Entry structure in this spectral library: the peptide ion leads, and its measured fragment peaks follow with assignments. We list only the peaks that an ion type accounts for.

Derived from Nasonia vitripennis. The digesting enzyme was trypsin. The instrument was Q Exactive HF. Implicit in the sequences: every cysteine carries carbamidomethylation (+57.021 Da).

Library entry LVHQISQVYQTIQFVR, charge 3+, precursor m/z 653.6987
136.075[999] "imm. Y"
763.444[926] "y6"
891.501[766] "y7"
905.517[608] "b8"
549.313[516] "y4"
1054.567[505] "y8"
806.449[457] "b7"
662.398[409] "y5"
175.118[324] "y1"
591.362[274] "b5"
788.443[255] "b7-H2O"
478.276[251] "b4"
185.164[238] "a2"
421.253[236] "y3"
874.480[195] "y7-NH3"
873.495[170] "y7-H2O"
1036.564[168] "y8-H2O"
292.128[153] "YQ internal"
187.144[152] "TI-CO internal"
213.159[119] "b2"
1068.573[117] "b9"
266.123[106] "HQ internal"
350.216[99] "b3"
216.097[95] "SQ internal"
437.249[87] "y7-H2O(2+)"
660.378[86] "b6-H2O"
215.138[83] "TI internal"
274.186[83] "y2"
532.286[82] "y4-NH3"
201.122[77] "IS internal"
404.229[75] "y3-NH3"
242.147[72] "QI internal"
379.205[47] "HQI internal"
888.490[45] "b8-NH3"
403.727[45] "b7(2+)"
394.722[40] "b7-H2O(2+)"
Estimated probability: 0.99

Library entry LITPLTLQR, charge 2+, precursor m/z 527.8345
86.097[999] "imm. L/I"
199.180[500] "a2"
727.445[452] "y6"
227.175[347] "b2"
364.227[285] "y6(2+)"
828.492[274] "y7"
613.365[210] "y5-NH3"
517.309[143] "y4"
414.750[134] "y7(2+)"
630.391[97] "y5"
175.119[84] "y1"
328.223[73] "b3"
307.186[65] "y5-NH3(2+)"
215.139[59] "IT internal"
183.149[57] "PL-CO internal"
405.745[53] "y7-H2O(2+)"
84.045[45] "imm. Q-NH3"
171.112[39] "TP-CO internal"
211.144[34] "PL internal"
355.224[32] "y6-H2O(2+)"
518.828[32] "parent-H2O(2+)"
181.098[29] "TP-H2O internal"
199.108[29] "TP internal"
462.291[26] "y8-H2O(2+)"
74.061[25] "imm. T"
197.129[24] "IT-H2O internal"
187.144[23] "IT-CO internal"
101.071[22] "imm. Q"
294.183[19] "ITP-H2O internal"
312.192[18] "ITP internal"
303.178[16] "y2"
Estimated probability: 0.99

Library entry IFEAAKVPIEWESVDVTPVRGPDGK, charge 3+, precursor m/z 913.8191
825.457[999] "y8"
1140.603[896] "y11"
759.443[862] "b7"
926.506[683] "y9"
991.010[636] "y18(2+)"
1326.706[532] "y13"
1025.570[512] "y10"
233.165[499] "a2"
261.158[458] "b2"
1098.624[437] "b10"
204.134[281] "y2"
1040.537[257] "y19(2+)"
390.201[227] "b3"
532.271[205] "b5"
1455.725[194] "y14"
663.847[194] "y13(2+)"
Estimated probability: 0.99

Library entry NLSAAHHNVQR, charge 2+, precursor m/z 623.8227
200.140[999] "a2"
615.310[936] "parent-NH3(2+)"
1019.512[901] "y9"
653.346[658] "y5"
110.072[638] "imm. H"
228.134[619] "b2"
614.813[593] "parent-H2O(2+)"
175.119[585] "y1"
861.447[537] "y7"
516.286[310] "y4"
510.260[271] "y9(2+)"
790.408[256] "y6"
466.744[214] "y8(2+)"
932.479[207] "y8"
Estimated probability: 0.99

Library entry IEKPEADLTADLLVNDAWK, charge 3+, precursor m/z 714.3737
732.368[999] "y6"
845.453[606] "y7"
1183.589[443] "b11"
159.091[417] "imm. W"
633.296[373] "y5"
1073.553[293] "y9"
147.112[264] "y1"
215.138[257] "a2"
896.466[224] "b8"
333.192[189] "y2"
243.134[146] "b2"
1144.592[145] "y10"
958.532[139] "y8"
288.119[136] "TAD internal"
783.388[128] "b7"
592.295[122] "b11(2+)"
301.115[117] "NDA internal"
404.228[115] "y3"
1296.670[110] "b12"
583.286[65] "b11-H2O(2+)"
1165.570[61] "b11-H2O"
1055.546[59] "y9-H2O"
499.261[57] "b9(2+)"
Estimated probability: 0.99